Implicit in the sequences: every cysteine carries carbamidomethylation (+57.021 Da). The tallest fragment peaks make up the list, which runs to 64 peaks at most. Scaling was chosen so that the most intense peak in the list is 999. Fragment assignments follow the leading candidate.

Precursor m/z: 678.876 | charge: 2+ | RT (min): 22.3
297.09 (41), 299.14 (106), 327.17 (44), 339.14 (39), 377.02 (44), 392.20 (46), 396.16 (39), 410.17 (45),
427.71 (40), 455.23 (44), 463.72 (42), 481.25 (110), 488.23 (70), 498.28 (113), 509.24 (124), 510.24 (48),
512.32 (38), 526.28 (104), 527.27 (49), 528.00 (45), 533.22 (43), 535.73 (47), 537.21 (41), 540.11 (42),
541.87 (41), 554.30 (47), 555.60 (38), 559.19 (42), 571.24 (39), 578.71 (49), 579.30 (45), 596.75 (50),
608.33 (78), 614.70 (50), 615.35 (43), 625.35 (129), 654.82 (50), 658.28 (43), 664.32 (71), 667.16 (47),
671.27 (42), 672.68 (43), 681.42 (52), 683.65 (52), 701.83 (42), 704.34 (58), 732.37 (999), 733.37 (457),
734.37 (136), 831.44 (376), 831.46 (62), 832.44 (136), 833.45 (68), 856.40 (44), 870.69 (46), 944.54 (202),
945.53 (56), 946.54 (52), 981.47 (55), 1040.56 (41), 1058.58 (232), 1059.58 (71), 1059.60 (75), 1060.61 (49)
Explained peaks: 732.37: y8, 831.44: y9 +V, 944.54: y10 +I, 1058.58: y11 +N, 299.14: b4, 526.28: b6 +NI, 625.35: b7 +V, 396.16: b5-17, 509.24: b6-17, 608.33: b7-17, 704.34: b8-18, 498.28: a6, 510.24: b6-17 M+1, 527.27: b6 M+1, 733.37: y8 M+1, 945.53: y10 M+1, 1059.58: y11 M+1
Best candidate: AGAVNIVPTSTGAAK
How sure: 90%
Next best: n/a
Modifications: none
Share of listed intensity explained: 57%
Precursor neutral mass: 1355.737 Da

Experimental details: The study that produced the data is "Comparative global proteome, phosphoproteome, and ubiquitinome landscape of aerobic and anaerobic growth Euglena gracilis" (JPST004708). The origin of the sample is Euglena gracilis. Experimental condition: strain: NIES-48; material: cells; treatment: anaerobic (sealed, dark, no shaking, 2 days); medium: nitrogen-free modified Cramer-Myers medium pH 3.5; extract: K-epsilon-GG ubiquitin remnant peptide enrichment; method: timsTOF HT, 60 min gradient, DDA. Protein cleavage by trypsin. MS2 resolution: low (0.5 m/z tolerance).